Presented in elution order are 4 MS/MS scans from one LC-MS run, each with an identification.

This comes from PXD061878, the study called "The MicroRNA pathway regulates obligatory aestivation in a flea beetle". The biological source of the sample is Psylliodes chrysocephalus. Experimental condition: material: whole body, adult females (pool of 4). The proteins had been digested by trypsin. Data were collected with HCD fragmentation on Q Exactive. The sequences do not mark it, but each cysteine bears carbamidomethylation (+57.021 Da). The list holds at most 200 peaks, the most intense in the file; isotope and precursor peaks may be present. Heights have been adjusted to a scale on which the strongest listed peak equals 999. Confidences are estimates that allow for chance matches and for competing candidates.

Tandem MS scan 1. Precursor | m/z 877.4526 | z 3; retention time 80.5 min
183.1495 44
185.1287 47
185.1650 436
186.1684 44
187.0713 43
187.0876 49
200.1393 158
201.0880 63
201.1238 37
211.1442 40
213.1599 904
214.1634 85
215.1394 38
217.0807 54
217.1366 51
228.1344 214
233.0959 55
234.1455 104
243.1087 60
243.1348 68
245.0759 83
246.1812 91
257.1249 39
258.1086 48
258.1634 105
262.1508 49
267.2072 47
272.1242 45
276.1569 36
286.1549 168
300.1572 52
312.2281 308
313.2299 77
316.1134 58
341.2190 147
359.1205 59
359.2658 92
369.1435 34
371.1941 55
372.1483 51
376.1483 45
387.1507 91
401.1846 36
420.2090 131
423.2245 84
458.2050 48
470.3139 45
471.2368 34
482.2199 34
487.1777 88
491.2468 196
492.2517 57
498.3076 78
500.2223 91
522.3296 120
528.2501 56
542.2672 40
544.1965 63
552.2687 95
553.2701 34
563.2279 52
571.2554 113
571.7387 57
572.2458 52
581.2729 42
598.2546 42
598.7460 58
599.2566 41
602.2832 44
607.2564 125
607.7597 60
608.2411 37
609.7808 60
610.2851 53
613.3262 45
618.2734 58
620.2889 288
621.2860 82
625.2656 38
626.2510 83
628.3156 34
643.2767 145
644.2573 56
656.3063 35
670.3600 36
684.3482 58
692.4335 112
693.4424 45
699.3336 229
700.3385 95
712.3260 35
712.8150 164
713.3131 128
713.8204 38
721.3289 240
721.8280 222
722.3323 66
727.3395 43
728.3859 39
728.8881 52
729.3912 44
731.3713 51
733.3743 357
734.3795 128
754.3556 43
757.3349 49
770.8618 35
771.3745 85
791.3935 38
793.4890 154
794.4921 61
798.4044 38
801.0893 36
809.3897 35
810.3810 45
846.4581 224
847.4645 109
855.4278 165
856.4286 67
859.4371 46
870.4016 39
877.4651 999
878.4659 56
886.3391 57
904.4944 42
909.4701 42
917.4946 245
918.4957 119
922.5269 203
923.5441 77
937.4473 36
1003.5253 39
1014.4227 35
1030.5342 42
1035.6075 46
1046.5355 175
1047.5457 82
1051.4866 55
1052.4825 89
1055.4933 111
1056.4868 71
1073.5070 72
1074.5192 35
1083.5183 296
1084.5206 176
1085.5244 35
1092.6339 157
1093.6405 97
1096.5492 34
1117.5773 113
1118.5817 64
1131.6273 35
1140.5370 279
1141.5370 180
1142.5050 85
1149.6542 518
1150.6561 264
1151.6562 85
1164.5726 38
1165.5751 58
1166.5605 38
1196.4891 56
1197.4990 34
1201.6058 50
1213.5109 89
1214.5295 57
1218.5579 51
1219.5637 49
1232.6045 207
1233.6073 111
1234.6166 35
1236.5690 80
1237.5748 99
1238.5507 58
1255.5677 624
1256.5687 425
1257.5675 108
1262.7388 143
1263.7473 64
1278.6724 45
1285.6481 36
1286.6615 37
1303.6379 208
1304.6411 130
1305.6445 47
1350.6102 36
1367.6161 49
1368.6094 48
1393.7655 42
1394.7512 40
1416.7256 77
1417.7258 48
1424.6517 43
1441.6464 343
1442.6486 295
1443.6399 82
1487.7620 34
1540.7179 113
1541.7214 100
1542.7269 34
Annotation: 246.1812: y2+; 359.2658: y3+; 522.3296: y4+; 692.4335: y6+; 793.4890: y7+; 922.5269: y8+; 1035.6075: y9+; 1092.6339: y10+; 1149.6542: y11+; 1262.7388: y12+; 1201.6058: y24++; 228.1344: b2+; 341.2190: b3+; 1073.5070: b12+; 1236.5690: b13+; 1367.6161: b14+; 754.3556: b8-NH3+; 1055.4933: b12-H2O+; 1218.5579: b13-H2O+; 200.1393: a2+; 300.1572: int. GLE; 693.4424: y6+ isotope; 794.4921: y7+ isotope; 1074.5192: b12+ isotope; 1093.6405: y10+ isotope; 1150.6561: y11+ isotope; 1151.6562: y11+ 2nd isotope; 1219.5637: b13-H2O+ isotope; 1237.5748: b13+ isotope; 1263.7473: y12+ isotope; 1368.6094: b14+ isotope
Assignment: NLINGMGASGGTYMIGGLETGLYLVK picked at isotope +1
Reliability: very high, 99%
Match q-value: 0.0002
Protein's organism: Psylliodes chrysocephalus
Observed mass: 2629.336 Da (M+1 peak)

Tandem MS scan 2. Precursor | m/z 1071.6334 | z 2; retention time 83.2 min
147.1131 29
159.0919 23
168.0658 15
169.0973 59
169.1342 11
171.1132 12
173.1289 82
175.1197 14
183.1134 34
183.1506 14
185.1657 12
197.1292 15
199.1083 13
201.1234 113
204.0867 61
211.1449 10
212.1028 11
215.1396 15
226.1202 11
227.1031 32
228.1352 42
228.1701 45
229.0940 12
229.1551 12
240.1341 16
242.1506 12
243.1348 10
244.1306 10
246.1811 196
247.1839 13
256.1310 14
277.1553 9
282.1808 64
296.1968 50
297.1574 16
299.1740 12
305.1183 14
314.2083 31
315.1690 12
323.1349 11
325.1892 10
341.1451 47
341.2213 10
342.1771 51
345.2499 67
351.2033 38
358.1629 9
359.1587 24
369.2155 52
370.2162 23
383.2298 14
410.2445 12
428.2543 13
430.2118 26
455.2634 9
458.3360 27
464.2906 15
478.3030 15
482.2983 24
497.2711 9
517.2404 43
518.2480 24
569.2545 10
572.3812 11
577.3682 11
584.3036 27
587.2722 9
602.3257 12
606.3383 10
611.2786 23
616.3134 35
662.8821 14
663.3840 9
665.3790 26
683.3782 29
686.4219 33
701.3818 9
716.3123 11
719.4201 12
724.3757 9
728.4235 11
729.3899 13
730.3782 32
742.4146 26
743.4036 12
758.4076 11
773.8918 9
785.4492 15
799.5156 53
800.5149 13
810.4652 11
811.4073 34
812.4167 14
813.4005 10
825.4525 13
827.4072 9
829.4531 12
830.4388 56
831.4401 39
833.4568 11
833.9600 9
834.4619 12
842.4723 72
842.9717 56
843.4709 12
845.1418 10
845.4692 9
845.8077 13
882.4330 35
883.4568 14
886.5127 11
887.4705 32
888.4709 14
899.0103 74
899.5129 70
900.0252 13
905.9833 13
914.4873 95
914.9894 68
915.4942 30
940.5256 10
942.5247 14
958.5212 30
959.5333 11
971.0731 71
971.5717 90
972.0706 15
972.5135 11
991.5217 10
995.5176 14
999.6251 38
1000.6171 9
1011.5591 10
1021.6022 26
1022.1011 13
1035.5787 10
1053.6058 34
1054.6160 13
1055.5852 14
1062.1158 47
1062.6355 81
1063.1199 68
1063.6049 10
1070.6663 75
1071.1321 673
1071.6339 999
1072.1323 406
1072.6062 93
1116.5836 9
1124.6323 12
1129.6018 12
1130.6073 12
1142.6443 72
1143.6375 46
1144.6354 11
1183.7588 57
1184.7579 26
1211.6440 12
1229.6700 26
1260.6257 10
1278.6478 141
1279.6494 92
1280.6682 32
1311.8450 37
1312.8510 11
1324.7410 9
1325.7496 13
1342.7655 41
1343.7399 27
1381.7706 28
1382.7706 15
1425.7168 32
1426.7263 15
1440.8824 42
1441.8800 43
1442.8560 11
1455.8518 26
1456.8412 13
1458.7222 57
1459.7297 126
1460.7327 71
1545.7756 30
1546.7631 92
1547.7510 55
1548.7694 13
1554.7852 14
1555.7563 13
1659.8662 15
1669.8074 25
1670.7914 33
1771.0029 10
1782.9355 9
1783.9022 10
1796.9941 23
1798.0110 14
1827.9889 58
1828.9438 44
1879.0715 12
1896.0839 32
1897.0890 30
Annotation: 246.1811: y2+; 345.2499: y3+; 458.3360: y4+; 572.3812: y5+; 686.4219: y6+; 799.5156: y7+; 999.6251: y9+; 1183.7588: y11+; 1311.8450: y12+; 1440.8824: y13+; 971.0731: y19++; 201.1234: b2+; 314.2083: b3+; 428.2543: b5+; 602.3257: b7+; 701.3818: b8+; 830.4388: b9+; 958.5212: b10+; 1142.6443: b12+; 1229.6700: b13+; 1342.7655: b14+; 1455.8518: b15+; 728.4235: b15++; 785.4492: b16++; 842.4723: b17++; 1796.9941: b18+; 899.0103: b18++; 1896.0839: b19+; 228.1701: y2-H2O+; 229.1551: y2-NH3+; 183.1134: b2-H2O+; 296.1968: b3-H2O+; 410.2445: b5-H2O+; 497.2711: b6-H2O+; 584.3036: b7-H2O+; 683.3782: b8-H2O+; 940.5256: b10-H2O+; 1053.6058: b11-H2O+; 1124.6323: b12-H2O+; 606.3383: b13-H2O++; 1324.7410: b14-H2O+; 1325.7496: b14-NH3+; 662.8821: b14-H2O++; 719.4201: b15-H2O++; 833.4568: b17-H2O++; 1879.0715: b19-NH3+; 173.1289: a2+; 1062.1158: p-H2O++; 1062.6355: p-NH3++; 1071.1321: p++; 171.1132: int. LG; 228.1352: int. LN; 229.0940: int. NN; 315.1690: int. LGGS; 341.2213: int. ILN; 342.1771: int. LNN; 455.2634: int. ILNN; 247.1839: y2+ isotope; 663.3840: b14-H2O++ isotope; 800.5149: y7+ isotope; 831.4401: b9+ isotope; 833.9600: b17-H2O++ isotope; 834.4619: b17-H2O++ 2nd isotope; 842.9717: b17++ isotope; 843.4709: b17++ 2nd isotope; 899.5129: b18++ isotope; 971.5717: y19++ isotope; 972.0706: y19++ 2nd isotope; 1054.6160: b11-H2O+ isotope; 1071.6339: p++ isotope; 1072.1323: p++ 2nd isotope; 1184.7579: y11+ isotope; 1312.8510: y12+ isotope; 1441.8800: y13+ isotope; 1798.0110: b18+ isotope; 1897.0890: b19+ isotope
Assignment: SILGGSSVEKIASILNNLVKV picked at isotope +1
Reliability: very high, 99%
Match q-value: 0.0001
Protein's organism: Psylliodes chrysocephalus
Observed mass: 2141.252 Da (M+1 peak)

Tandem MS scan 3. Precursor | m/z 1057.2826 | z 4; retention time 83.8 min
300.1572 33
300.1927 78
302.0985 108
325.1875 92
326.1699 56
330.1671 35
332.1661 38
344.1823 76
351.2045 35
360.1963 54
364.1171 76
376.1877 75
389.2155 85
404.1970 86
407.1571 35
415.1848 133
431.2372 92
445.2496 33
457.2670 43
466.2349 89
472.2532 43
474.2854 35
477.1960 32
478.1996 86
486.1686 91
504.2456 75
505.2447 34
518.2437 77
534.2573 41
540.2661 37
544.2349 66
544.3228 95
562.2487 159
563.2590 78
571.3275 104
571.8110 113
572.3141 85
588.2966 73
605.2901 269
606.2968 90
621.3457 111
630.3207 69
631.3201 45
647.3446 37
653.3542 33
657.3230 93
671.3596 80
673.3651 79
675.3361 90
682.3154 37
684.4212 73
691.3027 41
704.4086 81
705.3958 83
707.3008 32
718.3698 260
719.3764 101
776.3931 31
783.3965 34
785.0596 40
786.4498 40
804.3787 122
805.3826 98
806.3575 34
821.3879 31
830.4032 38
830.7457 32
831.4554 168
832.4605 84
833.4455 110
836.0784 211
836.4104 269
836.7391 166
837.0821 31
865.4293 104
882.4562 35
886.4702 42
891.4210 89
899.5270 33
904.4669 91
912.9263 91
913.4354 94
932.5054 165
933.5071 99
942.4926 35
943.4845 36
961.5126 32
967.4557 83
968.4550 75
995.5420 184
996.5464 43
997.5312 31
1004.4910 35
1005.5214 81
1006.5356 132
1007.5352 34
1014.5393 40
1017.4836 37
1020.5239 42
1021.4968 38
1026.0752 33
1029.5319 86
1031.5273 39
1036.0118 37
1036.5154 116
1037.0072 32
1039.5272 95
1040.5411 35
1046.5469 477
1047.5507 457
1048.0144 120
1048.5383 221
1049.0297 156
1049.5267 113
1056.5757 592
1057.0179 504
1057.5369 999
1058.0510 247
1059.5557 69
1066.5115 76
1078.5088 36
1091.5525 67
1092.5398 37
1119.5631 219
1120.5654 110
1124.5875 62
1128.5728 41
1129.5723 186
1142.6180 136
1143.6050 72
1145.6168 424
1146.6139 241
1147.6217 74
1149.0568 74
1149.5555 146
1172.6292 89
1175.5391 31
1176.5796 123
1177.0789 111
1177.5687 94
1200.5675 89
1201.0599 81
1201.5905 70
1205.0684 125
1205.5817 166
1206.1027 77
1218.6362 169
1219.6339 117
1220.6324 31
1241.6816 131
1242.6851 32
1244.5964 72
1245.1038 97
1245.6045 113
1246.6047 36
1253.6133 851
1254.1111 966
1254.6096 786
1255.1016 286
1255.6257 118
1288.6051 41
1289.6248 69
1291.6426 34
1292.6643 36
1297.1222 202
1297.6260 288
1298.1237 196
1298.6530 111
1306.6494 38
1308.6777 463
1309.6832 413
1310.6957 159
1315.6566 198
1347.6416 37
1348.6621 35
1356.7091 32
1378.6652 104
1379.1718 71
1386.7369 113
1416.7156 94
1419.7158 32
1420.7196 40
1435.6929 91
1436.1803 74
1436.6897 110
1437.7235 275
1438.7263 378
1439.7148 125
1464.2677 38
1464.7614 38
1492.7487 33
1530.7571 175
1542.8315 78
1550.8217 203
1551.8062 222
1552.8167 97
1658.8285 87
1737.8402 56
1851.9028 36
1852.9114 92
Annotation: 833.4455: y7+; 904.4669: y8+; 1005.5214: y9+; 1119.5631: y10+; 1218.6362: y11+; 1078.5088: y19++; 1176.5796: y21++; 1205.0684: y22++; 1253.6133: y23++; 836.0784: y23+++; 1297.1222: y24++; 1378.6652: y25++; 1435.6929: y26++; 300.1927: b3+; 671.3596: b6+; 882.4562: b8+; 995.5420: b9+; 1142.6180: b10+; 1241.6816: b11+; 344.1823: y6-H2O++; 886.4702: y8-H2O+; 1201.5905: y11-NH3+; 1244.5964: y23-H2O++; 1288.6051: y24-NH3++; 653.3542: b6-H2O+; 865.4293: b8-NH3+; 1124.5875: b10-H2O+; 325.1875: int. PNI; 330.1671: int. SIE; 351.2045: int. PGPV; 472.2532: int. PNIF; 571.3275: int. PNIFV; 836.4104: y23+++ isotope; 836.7391: y23+++ 2nd isotope; 996.5464: b9+ isotope; 1120.5654: y10+ isotope; 1177.0789: y21++ isotope; 1219.6339: y11+ isotope; 1220.6324: y11+ 2nd isotope; 1242.6851: b11+ isotope; 1245.1038: y23-H2O++ isotope; 1245.6045: y23-H2O++ 2nd isotope; 1254.1111: y23++ isotope; 1254.6096: y23++ 2nd isotope; 1255.1016: y23++ 3rd isotope; 1297.6260: y24++ isotope; 1298.1237: y24++ 2nd isotope; 1379.1718: y25++ isotope
Assignment: VLSIEEPNIFVINYSPGPVDTDMFNTIVNTAQSDEVKK picked at isotope +2
Reliability: high, 85%
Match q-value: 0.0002
Protein's organism: Psylliodes chrysocephalus
Observed mass: 4225.101 Da (M+2 peak)

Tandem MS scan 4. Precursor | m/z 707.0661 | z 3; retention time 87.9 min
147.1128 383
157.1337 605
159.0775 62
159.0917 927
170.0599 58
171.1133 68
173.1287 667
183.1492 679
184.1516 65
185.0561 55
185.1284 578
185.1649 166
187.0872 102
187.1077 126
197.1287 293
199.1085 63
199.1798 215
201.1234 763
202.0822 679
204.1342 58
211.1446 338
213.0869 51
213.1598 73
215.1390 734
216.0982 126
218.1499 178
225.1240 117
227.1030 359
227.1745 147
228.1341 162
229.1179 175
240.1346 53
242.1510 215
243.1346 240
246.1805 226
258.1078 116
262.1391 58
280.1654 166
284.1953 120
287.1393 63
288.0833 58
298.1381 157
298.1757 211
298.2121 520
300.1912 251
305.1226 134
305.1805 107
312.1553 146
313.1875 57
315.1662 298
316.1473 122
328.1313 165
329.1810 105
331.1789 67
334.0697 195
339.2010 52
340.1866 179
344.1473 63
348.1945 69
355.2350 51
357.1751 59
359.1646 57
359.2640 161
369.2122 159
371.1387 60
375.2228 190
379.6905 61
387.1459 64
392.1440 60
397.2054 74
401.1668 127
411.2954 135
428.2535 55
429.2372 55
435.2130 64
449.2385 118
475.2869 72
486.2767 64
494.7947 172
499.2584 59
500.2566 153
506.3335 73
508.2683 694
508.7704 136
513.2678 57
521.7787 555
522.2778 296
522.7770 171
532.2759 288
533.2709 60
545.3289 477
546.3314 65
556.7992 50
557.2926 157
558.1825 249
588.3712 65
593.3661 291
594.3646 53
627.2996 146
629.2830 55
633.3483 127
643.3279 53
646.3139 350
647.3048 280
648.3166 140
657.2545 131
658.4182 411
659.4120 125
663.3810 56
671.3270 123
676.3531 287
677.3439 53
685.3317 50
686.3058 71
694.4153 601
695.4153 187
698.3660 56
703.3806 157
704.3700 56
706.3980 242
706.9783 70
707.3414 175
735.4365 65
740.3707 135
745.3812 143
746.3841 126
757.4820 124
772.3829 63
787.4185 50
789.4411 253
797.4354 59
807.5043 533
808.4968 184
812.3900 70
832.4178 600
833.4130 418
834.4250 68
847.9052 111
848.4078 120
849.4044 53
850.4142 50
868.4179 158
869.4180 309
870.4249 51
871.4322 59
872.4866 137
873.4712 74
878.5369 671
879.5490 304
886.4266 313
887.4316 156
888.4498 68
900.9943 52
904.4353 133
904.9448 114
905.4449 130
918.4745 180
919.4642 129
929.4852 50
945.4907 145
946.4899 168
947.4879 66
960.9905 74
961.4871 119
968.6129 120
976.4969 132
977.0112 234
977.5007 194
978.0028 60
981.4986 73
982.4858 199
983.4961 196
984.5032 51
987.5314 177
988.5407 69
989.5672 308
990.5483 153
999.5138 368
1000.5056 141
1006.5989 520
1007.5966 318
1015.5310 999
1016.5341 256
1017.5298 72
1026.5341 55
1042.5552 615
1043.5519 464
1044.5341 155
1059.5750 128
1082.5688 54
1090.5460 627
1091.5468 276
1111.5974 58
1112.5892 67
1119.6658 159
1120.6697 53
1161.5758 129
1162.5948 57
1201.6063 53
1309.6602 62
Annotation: 147.1128: y1+; 246.1805: y2+; 359.2640: y3+; 506.3335: y4+; 593.3661: y5+; 694.4153: y6+; 807.5043: y7+; 878.5369: y8+; 1006.5989: y9+; 1119.6658: y10+; 201.1234: b2+; 300.1912: b3+; 428.2535: b4+; 557.2926: b5+; 671.3270: b6+; 886.4266: b8+; 999.5138: b9+; 1112.5892: b10+; 339.2010: y6-NH3++; 989.5672: y9-NH3+; 494.7947: y9-H2O++; 900.9943: y16-H2O++; 740.3707: b7-H2O+; 868.4179: b8-H2O+; 981.4986: b9-H2O+; 982.4858: b9-NH3+; 173.1287: a2+; 313.1875: int. LQA; 329.1810: int. SQL; 348.1945: int. SFI; 355.2350: int. QLL; 357.1751: int. VQE; 449.2385: int. LTSF; 594.3646: y5+ isotope; 695.4153: y6+ isotope; 869.4180: b8-H2O+ isotope; 870.4249: b8-H2O+ 2nd isotope; 887.4316: b8+ isotope; 983.4961: b9-NH3+ isotope; 984.5032: b9-NH3+ 2nd isotope; 1007.5966: y9+ isotope; 1120.6697: y10+ isotope
Assignment: SLVQENSQLLQALTSFIVK picked at isotope +1
Reliability: very high, 99%
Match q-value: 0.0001
Protein's organism: Psylliodes chrysocephalus
Observed mass: 2118.176 Da (M+1 peak)